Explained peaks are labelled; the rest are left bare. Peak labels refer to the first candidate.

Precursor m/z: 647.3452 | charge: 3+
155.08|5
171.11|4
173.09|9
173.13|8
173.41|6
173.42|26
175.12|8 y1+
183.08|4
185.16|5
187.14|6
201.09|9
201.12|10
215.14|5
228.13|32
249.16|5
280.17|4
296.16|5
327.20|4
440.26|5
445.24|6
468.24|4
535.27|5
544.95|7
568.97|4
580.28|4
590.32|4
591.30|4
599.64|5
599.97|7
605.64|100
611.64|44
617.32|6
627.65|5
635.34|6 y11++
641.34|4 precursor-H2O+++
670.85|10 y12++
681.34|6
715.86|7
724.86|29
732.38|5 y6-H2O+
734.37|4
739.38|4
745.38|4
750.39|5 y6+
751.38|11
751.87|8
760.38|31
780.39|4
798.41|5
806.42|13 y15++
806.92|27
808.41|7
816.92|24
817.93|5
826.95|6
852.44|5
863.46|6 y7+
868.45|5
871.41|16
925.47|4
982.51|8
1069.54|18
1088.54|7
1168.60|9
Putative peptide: ASGIGTIAGSYVLDGKFQR - high, 90%
Elemental formula: C86H138N24O27
Monoisotopic mass: 1939.0163 Da
Precursor mass error: -1.3 ppm
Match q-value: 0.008
Protein match: Translation initiation factor IF-2 (infB, A0ABV1D8T9)
Location: 952-970
Species: Enterocloster hominis
Measured neutral mass: 1939.014 Da
Apparently also in the isolation window: INVPTVFVSGGPM(ox)LAGHVK/3 at m/z 647.02, with b2+ 228.13, b3+ 327.20, y4+ 440.26, y10+ 982.51, y11+ 1069.54, y12+ 1168.60

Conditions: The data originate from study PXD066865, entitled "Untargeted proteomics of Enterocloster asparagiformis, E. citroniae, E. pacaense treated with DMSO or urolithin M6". Digestion was done with trypsin. Acquired on Orbitrap Fusion.